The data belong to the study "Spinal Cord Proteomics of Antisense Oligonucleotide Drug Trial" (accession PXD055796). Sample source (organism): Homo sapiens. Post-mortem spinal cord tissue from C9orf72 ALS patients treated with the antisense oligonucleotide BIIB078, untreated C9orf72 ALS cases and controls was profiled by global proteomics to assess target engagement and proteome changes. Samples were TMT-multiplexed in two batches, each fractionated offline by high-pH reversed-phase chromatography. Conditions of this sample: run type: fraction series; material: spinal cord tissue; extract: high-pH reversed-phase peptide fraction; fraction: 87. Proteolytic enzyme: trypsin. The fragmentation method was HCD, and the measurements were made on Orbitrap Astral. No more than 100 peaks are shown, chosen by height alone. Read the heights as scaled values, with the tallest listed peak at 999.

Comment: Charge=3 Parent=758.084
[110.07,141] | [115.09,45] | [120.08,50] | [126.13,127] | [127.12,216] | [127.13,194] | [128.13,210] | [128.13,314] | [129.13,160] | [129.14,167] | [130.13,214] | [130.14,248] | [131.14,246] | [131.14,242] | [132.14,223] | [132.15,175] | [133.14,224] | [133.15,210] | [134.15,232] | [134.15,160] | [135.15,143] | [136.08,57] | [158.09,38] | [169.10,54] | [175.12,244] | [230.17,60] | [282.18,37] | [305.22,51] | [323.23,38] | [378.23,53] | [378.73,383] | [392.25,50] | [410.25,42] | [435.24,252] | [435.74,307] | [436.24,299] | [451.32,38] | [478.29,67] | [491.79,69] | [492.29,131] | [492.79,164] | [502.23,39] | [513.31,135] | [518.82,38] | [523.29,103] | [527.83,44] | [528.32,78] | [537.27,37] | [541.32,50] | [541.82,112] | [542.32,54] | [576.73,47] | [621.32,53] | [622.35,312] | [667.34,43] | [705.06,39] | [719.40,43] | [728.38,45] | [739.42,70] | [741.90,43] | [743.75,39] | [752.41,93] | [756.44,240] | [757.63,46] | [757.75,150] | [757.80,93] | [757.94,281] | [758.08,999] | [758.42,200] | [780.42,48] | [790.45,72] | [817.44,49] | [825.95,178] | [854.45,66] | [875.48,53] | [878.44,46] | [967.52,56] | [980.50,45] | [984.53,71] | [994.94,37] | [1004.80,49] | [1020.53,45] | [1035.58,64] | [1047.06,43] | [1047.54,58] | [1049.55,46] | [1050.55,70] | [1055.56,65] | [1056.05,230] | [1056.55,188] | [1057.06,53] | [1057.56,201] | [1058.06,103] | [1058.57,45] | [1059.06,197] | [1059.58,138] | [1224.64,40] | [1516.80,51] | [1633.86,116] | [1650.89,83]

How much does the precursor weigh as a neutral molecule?
It is 2271.230 Da, since (m/z − 1.00728) × 3 gives that value.

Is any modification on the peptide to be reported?
Yes, namely a TMTpro tag on the N-terminus.

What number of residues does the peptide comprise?
Length: 17 residues.

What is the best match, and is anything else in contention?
{"(+304.21)-SMVPALQQELDSRPQLR": "secure"}

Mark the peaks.
126.13 is reporter | 127.12 is reporter | 127.13 is reporter | 128.13 is reporter | 128.13 is reporter | 129.13 is reporter | 129.14 is reporter | 130.13 is reporter | 130.14 is reporter | 131.14 is reporter | 131.14 is reporter | 132.14 is reporter | 132.15 is reporter | 133.14 is reporter | 133.15 is reporter | 134.15 is reporter | 134.15 is reporter | 135.15 is reporter | 158.09 is y1-NH3 | 175.12 is y1 | 282.18 is internal-PAL | 305.22 is cleaved tag | 378.73 is y6^2 | 392.25 is b1 | 492.79 is y8^2 | 513.31 is y4 | 523.29 is b2 | 621.32 is y10^2 | 622.35 is b3 | 667.34 is internal-PALQQE | 719.40 is b4 | 739.42 is y6-NH3 | 741.90 is y12^2 | 752.41 is precursor-NH3^3 | 756.44 is y6 | 758.08 is precursor^3 | 758.42 is precursor^3 iso1 | 790.45 is b5 | 817.44 is y14-NH3^2 | 825.95 is y14^2 | 854.45 is y7-NH3 | 875.48 is y15^2 | 967.52 is y8-NH3 | 1049.55 is b16^2 | 1224.64 is y10-NH3 | 1516.80 is b11 | 1633.86 is y14-NH3 | 1650.89 is y14

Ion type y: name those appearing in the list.
y1, y4, y6, y8, y10, y12, y14 and y15.

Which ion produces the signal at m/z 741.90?
What appears at m/z 741.90 is y12^2, namely the last 12 residues (LQQELDSRPQLR), charge 2+.

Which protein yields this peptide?
Isochorismatase domain-containing protein 2 (ISOC2, Q96AB3), residues 86 to 102.

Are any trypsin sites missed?
No.